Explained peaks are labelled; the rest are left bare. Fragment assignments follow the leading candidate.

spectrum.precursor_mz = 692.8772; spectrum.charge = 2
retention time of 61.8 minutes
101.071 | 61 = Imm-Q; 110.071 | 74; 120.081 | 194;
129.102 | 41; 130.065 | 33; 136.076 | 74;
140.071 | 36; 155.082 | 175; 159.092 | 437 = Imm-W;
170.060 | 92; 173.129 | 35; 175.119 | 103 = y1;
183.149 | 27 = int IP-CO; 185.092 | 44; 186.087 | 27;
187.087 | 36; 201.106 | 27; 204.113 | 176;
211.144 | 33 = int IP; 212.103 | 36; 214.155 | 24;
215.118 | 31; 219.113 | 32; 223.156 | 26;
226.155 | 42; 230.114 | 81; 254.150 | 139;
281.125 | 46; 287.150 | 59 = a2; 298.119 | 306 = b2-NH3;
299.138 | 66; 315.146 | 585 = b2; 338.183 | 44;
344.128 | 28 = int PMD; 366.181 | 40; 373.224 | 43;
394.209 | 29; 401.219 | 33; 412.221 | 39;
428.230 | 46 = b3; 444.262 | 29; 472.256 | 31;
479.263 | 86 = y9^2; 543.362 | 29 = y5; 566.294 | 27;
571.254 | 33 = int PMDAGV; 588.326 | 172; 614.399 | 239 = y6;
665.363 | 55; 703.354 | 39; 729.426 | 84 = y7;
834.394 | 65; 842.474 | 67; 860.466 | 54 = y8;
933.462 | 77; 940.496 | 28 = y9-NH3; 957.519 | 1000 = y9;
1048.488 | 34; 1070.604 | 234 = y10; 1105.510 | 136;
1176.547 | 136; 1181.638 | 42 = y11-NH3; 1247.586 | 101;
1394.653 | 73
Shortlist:
1) WQIPMDAGVVLR - 99%
Mods: none | Elemental formula: C63H101N17O16S | Error: +4.7 ppm | Share of listed intensity explained: 55% | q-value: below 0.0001

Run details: Proteolysis was carried out with trypsin. Fragmentation was done with HCD.